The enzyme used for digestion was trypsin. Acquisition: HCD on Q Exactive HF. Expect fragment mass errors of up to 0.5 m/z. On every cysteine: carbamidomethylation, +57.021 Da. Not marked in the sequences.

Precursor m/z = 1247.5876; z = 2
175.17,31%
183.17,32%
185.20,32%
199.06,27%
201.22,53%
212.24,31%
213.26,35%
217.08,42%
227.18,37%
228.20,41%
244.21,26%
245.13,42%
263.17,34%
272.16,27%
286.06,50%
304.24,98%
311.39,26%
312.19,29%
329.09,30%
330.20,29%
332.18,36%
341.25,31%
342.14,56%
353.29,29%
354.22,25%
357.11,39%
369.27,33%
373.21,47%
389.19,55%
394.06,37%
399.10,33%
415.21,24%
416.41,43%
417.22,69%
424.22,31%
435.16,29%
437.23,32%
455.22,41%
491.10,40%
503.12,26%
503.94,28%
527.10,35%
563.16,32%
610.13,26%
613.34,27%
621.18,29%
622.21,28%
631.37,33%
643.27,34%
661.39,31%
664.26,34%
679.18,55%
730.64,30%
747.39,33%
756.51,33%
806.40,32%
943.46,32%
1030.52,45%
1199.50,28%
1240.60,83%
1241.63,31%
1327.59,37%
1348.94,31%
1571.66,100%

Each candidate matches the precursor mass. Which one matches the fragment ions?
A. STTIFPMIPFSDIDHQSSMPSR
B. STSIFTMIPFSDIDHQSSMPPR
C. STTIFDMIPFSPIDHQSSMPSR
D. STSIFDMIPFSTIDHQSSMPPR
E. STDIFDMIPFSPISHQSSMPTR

Best fit: E
Number of matched b and y ions: 2 for A, 5 for B, 3 for C, 5 for D and 14 for E.

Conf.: 0.99
Ions assigned: y1 175.17, y3 373.21, y7 806.40, y8 943.46, y9 1030.52, y11 1240.60, y11^2 621.18, y12 1327.59, y12^2 664.26, y14 1571.66, b3 304.24, b4 417.22, b6 679.18, b3-H2O 286.06, b4-H2O 399.10, a4 389.19, y11 isotope 1241.63